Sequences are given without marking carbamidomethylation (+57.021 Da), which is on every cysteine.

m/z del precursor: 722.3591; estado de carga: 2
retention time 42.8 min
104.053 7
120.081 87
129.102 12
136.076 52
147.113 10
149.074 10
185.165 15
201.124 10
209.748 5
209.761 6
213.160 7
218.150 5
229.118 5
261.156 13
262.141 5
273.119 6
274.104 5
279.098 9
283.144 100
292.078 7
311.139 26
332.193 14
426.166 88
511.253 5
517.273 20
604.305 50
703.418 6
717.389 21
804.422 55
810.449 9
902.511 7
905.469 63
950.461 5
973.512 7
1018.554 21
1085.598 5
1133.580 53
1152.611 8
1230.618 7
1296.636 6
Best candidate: FYDLTSISGQANK - 0.99
Modified residues: none | Elemental formula: C64H98N16O22 | Mass error: -0.4 ppm | Measured neutral mass: 1442.704 Da | Order taken from the database: G9-Q10
Assigned peaks:
120.081	imm F
129.102	y1-H2O
136.076	imm Y
147.113	y1
201.124	internal-SI
229.118	internal-DL
261.156	y2
273.119	internal-SGQ
279.098	internal-YD
283.144	a2
311.139	b2
332.193	y3
426.166	b3
517.273	y5
604.305	y6
717.389	y7
804.422	y8
905.469	y9
1018.554	y10
1133.580	y11
1296.636	y12

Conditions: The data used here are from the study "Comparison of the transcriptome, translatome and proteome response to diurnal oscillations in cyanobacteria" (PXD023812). Derived from Synechocystis sp. PCC 6803 substr. GT-I. Conditions of this sample: strain: PCC 6803 substrain GT-I; material: cells; medium: BG-11; setting: turbidostat photobioreactor, artificial day-night light regime, 7% CO2. Digestion of the proteins employed trypsin. The measurements used Q Exactive HF as the mass spectrometer and HCD for fragmentation.